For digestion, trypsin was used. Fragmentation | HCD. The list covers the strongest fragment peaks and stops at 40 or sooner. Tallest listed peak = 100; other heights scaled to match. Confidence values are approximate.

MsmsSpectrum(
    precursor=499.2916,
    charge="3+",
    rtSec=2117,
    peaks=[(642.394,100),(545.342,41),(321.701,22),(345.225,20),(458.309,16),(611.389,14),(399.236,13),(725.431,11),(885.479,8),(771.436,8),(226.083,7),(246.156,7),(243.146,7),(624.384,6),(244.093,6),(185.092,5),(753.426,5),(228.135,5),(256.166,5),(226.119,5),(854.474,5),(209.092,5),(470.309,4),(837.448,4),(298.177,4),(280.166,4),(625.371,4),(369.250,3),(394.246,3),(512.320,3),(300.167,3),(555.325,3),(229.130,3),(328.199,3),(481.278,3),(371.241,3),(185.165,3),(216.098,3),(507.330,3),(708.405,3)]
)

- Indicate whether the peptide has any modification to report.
  None to report.

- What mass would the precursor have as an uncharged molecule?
  1494.853 Da, obtained as 3 × (m/z − 1.00728).

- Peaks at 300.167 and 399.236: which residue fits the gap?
  The match is valine (V): gap 99.069, residue mass 99.068.

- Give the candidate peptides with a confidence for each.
  NKGVVLNEPSIVAR
Match confidence: 99%

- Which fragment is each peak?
  185.092 [int(PS)] | 216.098 [int(NE-CO)] | 226.083 [int(NE-H2O)] | 226.119 [b2-NH3] | 228.135 [int(LN)] | 229.130 [y2-NH3] | 243.146 [b2] | 244.093 [int(NE)] | 246.156 [y2] | 256.166 [int(GVV)] | 280.166 [int(PSI-H2O)] | 298.177 [int(PSI)] | 300.167 [b3] | 321.701 [y6(2+)] | 328.199 [y3-NH3] | 345.225 [y3] | 369.250 [int(GVVL)] | 371.241 [a4] | 399.236 [b4] | 458.309 [y4] | 481.278 [b5-NH3] | 545.342 [y5] | 611.389 [b6] | 624.384 [y6-H2O] | 625.371 [y6-NH3] | 642.394 [y6] | 708.405 [b7-NH3] | 725.431 [b7] | 753.426 [y7-H2O] | 771.436 [y7] | 837.448 [b8-NH3] | 854.474 [b8] | 885.479 [y8]